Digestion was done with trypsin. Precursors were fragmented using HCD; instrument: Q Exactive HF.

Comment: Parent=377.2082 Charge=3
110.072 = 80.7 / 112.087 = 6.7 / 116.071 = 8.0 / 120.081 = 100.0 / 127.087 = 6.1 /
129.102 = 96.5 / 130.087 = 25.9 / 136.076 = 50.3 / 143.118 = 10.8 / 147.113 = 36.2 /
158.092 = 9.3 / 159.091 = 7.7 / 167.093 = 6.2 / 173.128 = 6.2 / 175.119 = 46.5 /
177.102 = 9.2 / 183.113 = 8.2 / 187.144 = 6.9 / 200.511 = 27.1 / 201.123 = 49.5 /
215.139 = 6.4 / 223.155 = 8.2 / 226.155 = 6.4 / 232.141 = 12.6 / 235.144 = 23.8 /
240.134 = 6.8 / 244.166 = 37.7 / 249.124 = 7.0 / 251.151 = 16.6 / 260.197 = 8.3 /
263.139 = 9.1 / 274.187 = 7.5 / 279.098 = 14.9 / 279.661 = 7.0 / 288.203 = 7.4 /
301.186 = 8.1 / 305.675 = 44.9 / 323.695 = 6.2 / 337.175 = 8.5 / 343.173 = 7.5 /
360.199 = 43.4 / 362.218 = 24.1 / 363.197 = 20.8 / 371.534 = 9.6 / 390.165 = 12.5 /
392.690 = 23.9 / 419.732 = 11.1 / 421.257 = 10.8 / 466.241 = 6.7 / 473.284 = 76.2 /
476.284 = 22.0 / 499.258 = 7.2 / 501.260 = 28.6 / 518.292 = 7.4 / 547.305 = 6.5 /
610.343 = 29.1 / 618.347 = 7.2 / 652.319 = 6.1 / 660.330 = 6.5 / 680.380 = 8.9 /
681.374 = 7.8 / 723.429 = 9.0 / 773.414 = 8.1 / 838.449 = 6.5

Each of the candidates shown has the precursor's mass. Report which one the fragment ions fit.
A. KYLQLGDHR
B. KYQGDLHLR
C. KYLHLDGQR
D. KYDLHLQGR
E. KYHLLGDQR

Answer D: KYDLHLQGR. Matched b and y ions by option: 5 for A, 5 for B, 5 for C, 11 for D and 4 for E.

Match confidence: firm, 99%
Fragment ions: 110.072: imm. H; 112.087: imm. R-NH3; 136.076: imm. Y; 158.092: y1-NH3; 175.119: y1; 223.155: int. LH-CO; 232.141: y2; 251.151: int. LH; 279.098: int. YD; 305.675: y5++; 343.173: y3-NH3; 360.199: y3; 362.218: y6++; 371.534: p-NH3+++; 390.165: b3-NH3; 419.732: y7++; 473.284: y4; 501.260: y8++; 610.343: y5; 723.429: y6; 838.449: y7